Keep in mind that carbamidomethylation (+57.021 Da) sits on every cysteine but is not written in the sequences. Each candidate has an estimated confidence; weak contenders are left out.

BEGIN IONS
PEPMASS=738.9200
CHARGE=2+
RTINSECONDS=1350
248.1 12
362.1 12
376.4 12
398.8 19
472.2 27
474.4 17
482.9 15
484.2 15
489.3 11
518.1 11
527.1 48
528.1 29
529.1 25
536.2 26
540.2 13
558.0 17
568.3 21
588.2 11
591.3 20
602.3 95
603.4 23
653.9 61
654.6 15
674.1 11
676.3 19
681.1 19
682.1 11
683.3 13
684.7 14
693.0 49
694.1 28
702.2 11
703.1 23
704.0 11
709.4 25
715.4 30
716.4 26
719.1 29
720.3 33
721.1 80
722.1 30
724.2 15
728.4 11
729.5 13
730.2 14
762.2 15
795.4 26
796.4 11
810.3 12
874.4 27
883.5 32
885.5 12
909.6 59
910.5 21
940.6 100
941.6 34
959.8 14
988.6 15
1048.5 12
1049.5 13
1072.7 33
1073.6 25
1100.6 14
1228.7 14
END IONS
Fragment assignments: 489.3 [y5] | 602.3 [y6 +L] | 715.4 [y7 +I] | 909.6 [y9 +GH] | 1072.7 [y10 +Y] | 653.9 [y12++ +PH] | 568.3 [b5] | 762.2 [b7 +GH] | 988.6 [b9 +IL] | 472.2 [y5-NH3] | 540.2 [a5] | 730.2 [p-H2O++] | 603.4 [y6 iso1] | 910.5 [y9 iso1] | 1073.6 [y10 iso1]
Candidate sequences:
1. GLPHYGHILAGTIK, medium, 80%
Precursor neutral mass: 1475.825 Da

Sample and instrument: The analysed material came from Homo sapiens. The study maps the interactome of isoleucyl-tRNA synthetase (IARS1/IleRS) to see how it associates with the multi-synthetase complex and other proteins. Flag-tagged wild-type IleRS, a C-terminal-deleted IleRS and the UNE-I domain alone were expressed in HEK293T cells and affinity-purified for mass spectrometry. The sample: strain: HEK293T; material: cells; extract: anti-Flag affinity purification eluate, in-gel tryptic digest. The digestion used trypsin. The spectra come from Orbitrap Fusion Lumos, and fragmentation was by CID. Low-resolution MS/MS; allow 0.5 m/z on fragment masses.